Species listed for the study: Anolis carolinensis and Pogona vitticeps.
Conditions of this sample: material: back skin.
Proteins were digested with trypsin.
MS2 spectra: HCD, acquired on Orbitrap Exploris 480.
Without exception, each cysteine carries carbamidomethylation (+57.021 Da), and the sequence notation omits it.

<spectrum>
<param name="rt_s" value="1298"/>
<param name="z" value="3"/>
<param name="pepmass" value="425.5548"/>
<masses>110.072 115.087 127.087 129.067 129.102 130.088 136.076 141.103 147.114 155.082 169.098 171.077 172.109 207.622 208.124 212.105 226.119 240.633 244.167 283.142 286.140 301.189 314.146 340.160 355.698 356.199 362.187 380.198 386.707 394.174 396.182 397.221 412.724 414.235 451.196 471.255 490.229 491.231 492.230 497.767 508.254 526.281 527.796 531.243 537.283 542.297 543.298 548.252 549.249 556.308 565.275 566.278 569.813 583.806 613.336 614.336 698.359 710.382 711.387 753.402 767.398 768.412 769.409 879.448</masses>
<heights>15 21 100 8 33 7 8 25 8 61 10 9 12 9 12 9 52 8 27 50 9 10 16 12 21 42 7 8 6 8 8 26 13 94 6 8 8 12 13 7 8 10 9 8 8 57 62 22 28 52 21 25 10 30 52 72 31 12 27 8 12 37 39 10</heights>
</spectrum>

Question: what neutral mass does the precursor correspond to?
1273.643 Da, where the mass equals 3 times (m/z − 1.00728).

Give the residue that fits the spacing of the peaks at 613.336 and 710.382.
With a residue mass of 97.053, proline (P) matches the gap of 97.046.

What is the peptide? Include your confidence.
GPAGPQGPSGAPGPK
Confidence in the match: high
Also possible: none in contention

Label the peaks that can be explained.
a2+ 127.087
y1-H2O+ 129.102
y1-NH3+ 130.088
y1+ 147.114
b2+ 155.082
b3+ 226.119
y2+ 244.167
b4+ 283.142
y3+ 301.189
GPQG internal 340.160
y8++ 355.698
b5-H2O+ 362.187
b5+ 380.198
b6-NH3+ 491.231
b6+ 508.254
a7+ 537.283
b7-NH3+ 548.252
b7+ 565.275
y7+ 613.336
y8+ 710.382
y9+ 767.398

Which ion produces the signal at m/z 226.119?
That peak, m/z 226.119, is b3+: the first 3 residues (GPA), charge 1+.

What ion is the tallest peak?
Identity of m/z 127.087: a2+ - the first 2 residues (GP), charge 1+, minus CO.

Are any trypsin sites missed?
No missed cleavages.

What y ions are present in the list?
y1, y2, y3, y7, y8 and y9.